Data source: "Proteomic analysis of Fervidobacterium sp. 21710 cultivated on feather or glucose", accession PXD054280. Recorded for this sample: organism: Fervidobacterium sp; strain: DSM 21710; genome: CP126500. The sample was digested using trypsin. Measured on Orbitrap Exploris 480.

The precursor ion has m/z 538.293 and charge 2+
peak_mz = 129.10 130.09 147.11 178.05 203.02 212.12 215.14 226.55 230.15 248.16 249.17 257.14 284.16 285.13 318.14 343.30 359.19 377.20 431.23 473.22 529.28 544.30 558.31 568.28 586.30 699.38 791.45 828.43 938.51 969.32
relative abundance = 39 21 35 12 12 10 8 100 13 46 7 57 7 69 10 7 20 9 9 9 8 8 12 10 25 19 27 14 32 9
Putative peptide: HFSTLIETK, almost certain
Modified residues: none | Theoretical neutral mass: 1074.5710 Da | Share of listed intensity explained: 71% | Backbone bonds with an ion: 7 of 8 | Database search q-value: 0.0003 | Observed mass: 1074.571 Da
Marked peaks:
129.10: y1-H2O
130.09: y1-NH3
147.11: y1
215.14: TL internal
230.15: y2-H2O
248.16: y2
257.14: a2
285.13: b2
359.19: y3-H2O
377.20: y3
473.22: b4
529.28: precursor-H2O^2
558.31: a5
568.28: b5-H2O
586.30: b5
699.38: b6
791.45: y7
828.43: b7
938.51: y8